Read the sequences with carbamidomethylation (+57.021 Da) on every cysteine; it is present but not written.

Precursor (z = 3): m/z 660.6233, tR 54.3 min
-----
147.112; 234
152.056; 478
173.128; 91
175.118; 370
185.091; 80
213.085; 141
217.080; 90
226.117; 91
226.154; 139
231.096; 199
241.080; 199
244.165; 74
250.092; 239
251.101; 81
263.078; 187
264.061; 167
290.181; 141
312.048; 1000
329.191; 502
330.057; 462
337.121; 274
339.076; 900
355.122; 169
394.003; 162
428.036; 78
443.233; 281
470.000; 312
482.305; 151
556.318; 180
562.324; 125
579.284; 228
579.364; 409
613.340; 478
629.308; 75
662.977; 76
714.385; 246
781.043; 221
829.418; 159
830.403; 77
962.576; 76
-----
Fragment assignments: 175.118 y1 +R; 329.191 y3 +PG; 443.233 y4 +N; 556.318 y5 +L; 613.340 y6 +G; 714.385 y7 +T; 829.418 y8 +D; 241.080 b2-18; 231.096 a2
Assignment: EEDYGKGNEEDTGLNPGR
Match confidence: 0.90
Modifications: none
Elemental formula: C80H122N24O35
Calculated monoisotopic mass: 1978.8504 Da
Share of listed intensity explained: 27%
Backbone bonds with an ion: 7 of 17
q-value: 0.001
Species: Rattus norvegicus

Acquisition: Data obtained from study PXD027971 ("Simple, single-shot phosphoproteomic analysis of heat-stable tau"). Organisms in this study: Macaca mulatta and Rattus norvegicus. Digested with trypsin. Mass spectrometer used: Q Exactive.